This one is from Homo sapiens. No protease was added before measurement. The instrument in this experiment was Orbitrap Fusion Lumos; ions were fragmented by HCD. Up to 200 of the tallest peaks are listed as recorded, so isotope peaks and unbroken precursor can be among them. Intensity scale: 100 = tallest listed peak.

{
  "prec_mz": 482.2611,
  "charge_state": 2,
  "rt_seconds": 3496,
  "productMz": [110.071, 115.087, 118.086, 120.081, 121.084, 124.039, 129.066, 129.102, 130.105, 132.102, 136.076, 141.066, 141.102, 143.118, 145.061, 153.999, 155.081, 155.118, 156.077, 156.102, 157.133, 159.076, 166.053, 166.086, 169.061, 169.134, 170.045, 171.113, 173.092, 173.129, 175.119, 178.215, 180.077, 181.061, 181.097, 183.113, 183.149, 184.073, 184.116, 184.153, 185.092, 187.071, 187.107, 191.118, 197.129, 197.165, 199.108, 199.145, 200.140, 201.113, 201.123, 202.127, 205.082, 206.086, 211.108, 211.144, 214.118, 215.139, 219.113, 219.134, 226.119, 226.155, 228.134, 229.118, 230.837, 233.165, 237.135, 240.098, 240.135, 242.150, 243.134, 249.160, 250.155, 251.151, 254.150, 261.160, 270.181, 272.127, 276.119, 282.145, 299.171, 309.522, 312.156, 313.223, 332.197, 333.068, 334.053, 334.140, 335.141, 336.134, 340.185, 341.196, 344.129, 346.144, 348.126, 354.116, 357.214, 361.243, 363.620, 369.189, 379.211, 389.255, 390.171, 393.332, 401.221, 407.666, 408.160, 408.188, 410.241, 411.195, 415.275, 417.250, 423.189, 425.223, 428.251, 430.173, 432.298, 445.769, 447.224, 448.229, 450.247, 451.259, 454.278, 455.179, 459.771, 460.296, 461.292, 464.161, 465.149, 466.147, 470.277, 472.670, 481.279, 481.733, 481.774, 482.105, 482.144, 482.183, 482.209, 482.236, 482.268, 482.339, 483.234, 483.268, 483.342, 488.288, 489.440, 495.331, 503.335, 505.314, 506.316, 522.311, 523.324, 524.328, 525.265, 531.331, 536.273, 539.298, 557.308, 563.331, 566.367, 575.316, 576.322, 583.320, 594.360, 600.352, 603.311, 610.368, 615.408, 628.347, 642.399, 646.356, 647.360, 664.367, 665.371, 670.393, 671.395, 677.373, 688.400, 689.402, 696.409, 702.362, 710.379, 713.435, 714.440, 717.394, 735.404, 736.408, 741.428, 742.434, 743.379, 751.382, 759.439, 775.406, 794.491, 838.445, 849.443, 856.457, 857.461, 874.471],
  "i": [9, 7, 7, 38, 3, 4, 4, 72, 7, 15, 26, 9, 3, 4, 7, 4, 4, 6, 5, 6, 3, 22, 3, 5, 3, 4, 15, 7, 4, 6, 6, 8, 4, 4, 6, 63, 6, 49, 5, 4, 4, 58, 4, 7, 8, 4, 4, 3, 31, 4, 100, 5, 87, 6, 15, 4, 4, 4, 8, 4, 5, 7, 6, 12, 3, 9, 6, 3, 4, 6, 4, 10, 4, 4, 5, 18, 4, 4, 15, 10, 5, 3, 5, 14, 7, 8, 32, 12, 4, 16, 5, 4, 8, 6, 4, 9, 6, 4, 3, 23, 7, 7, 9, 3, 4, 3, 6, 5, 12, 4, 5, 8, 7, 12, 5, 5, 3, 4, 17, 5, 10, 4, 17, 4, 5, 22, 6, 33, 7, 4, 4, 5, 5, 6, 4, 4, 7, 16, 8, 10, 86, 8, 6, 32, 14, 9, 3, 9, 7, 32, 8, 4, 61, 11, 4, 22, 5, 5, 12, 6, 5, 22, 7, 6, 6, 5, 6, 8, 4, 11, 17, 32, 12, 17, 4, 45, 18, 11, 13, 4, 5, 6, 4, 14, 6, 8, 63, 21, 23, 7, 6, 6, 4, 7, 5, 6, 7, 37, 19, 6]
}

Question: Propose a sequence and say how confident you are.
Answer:
#1 EVAKLFADA [99%]

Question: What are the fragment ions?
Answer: a2 at 201.12, y2 at 205.08, y7 at 735.40, b5-H2O at 523.32, y2-H2O at 187.07, b6-H2O at 670.39, immonium F at 120.08, b8-H2O at 856.46, y6-H2O at 646.36, b7-H2O at 741.43, internal AKLF at 460.30, y7 isotope at 736.41, b8-H2O isotope at 857.46, b6-H2O isotope at 671.40, internal LFAD at 447.22, y6 at 664.37, b2-H2O at 211.11, y3 at 276.12, internal AKL at 313.22, b6 at 688.40, b4-H2O at 410.24, b2 at 229.12, internal FAD at 334.14, y6-H2O isotope at 647.36, b5-H2O isotope at 524.33, b3-H2O at 282.15, y7-H2O at 717.39, y4 at 423.19, internal KLF at 389.26, b7-H2O isotope at 742.43, internal LFA at 332.20, b8 at 874.47, y2 isotope at 206.09, a2 isotope at 202.13, internal LFAD isotope at 448.23, b4 at 428.25, y5 at 536.27, y6 isotope at 665.37, b7 at 759.44, internal FAD isotope at 335.14, b6 isotope at 689.40, immonium F isotope at 121.08